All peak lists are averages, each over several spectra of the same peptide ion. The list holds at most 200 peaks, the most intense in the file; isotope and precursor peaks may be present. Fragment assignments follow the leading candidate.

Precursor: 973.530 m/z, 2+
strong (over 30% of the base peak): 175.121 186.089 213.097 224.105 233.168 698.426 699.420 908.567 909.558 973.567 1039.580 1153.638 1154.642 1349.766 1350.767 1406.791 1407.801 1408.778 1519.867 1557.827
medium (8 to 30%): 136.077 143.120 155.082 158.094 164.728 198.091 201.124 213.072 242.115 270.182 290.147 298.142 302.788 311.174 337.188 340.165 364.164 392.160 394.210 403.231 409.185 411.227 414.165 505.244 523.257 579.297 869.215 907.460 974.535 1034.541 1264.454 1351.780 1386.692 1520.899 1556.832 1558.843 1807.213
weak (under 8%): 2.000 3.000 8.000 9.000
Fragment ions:
| m/z | ion |
|---|---|
| 175.121 | y1 +R |
| 290.147 | y2 +D |
| 403.231 | y3 +I |
| 698.426 | y6 +PVV |
| 908.567 | y8 +PI |
| 1039.580 | y9 +M |
| 1153.638 | y10 +N |
| 1349.766 | y12 +PV |
| 1406.791 | y13 +G |
| 1519.867 | y14 +L |
| 186.089 | b2 +(cam)-AG |
| 340.165 | b4 +PG |
| 907.460 | b10 |
| 409.185 | b5-H2O |
| 579.297 | b7-H2O |
| 158.094 | a2 |
| 224.105 | int. PGS-H2O |
| 242.115 | int. PGS |
| 311.174 | int. PVN |
| 699.420 | y6 iso1 |
| 909.558 | y8 iso1 |
| 1154.642 | y10 iso1 |
| 1350.767 | y12 iso1 |
| 1351.780 | y12 iso2 |
| 1407.801 | y13 iso1 |
Best match: (cam)-AGPGSLGPVNMPIPVVIDR (prob. 0.99)
Elemental formula: C86H144N24O25S
Monoisotopic mass: 1945.0455 Da
Share of listed intensity explained: 55%
From protein: Proline--tRNA ligase (proS, P16659)
Protein positions: 333-351
Taxon: Escherichia coli
Order taken from the database: A1-G2, P3-G4, P8-V9, P12-I13, P14-V16

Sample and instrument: The sample was sourced from Escherichia coli. Fragmented using HCD.